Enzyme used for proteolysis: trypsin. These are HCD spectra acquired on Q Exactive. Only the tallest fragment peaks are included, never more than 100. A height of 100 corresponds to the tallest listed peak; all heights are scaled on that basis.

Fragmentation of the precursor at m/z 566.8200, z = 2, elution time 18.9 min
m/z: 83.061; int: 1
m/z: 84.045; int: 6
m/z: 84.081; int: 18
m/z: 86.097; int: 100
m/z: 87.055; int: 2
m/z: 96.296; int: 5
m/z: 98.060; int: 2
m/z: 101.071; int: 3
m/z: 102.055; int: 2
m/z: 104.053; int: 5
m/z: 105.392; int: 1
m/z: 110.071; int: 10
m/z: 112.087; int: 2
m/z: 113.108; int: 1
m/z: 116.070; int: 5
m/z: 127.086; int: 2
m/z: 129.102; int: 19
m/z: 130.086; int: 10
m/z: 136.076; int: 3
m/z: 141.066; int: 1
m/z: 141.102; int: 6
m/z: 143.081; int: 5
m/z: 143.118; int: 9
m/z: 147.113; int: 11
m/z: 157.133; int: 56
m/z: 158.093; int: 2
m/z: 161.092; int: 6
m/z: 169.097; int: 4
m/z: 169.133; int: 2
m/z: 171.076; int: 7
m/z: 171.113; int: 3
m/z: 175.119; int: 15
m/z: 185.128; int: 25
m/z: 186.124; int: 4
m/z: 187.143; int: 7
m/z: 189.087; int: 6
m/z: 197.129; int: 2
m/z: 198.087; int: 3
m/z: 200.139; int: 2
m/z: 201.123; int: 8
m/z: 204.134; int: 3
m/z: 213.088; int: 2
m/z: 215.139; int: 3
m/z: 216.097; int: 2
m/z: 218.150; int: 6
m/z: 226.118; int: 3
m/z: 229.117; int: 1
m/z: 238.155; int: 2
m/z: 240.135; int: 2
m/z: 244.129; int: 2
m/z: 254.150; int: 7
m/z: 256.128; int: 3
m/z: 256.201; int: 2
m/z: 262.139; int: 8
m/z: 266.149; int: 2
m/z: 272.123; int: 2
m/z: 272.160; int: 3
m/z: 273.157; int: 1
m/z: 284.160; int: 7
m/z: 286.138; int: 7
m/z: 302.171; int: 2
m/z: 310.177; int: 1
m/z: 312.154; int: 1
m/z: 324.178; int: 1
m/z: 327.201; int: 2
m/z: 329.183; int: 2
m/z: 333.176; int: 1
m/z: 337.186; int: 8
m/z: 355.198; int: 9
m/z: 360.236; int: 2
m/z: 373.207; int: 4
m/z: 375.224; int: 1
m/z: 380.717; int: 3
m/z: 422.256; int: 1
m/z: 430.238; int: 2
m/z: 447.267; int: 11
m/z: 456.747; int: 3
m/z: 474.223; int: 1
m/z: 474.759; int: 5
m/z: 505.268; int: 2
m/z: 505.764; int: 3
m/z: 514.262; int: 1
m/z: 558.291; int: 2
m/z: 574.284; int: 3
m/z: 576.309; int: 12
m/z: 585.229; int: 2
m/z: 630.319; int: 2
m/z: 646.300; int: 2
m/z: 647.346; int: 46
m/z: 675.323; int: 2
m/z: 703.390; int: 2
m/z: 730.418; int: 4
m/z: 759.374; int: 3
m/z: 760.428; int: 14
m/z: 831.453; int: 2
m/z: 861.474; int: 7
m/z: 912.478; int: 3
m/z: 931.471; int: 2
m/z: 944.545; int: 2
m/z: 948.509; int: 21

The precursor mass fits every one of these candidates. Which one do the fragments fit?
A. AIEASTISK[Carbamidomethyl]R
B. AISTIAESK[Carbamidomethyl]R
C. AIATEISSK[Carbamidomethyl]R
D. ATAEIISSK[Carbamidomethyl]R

AISTIAESK[Carbamidomethyl]R, candidate B. b and y ions that find a matching peak: 6 for A, 14 for B, 6 for C and 4 for D.

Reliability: 0.90
Fragment matches: immonium E-H2O = 84.045; immonium L/I = 86.097; immonium E = 102.055; immonium R-NH3 = 112.087; a2 = 157.133; y1-NH3 = 158.093; internal ST-CO = 161.092; internal ST-H2O = 171.076; y1 = 175.119; b2 = 185.128; internal TI-CO = 187.143; internal ST = 189.087; internal TI-H2O = 197.129; internal IS = 201.123; internal TI = 215.139; b3-H2O = 254.150; b3 = 272.160; internal SK[Carbamidomethyl] = 273.157; internal IST-H2O = 284.160; internal IST = 302.171; y5++ = 324.178; b4-H2O = 355.198; y2 = 360.236; b4 = 373.207; y6++ = 380.717; y3-NH3 = 430.238; y3 = 447.267; y8++ = 474.759; y4-H2O = 558.291; y4 = 576.309; y5-NH3 = 630.319; y5 = 647.346; y6 = 760.428; y7 = 861.474; y8-NH3 = 931.471; y8 = 948.509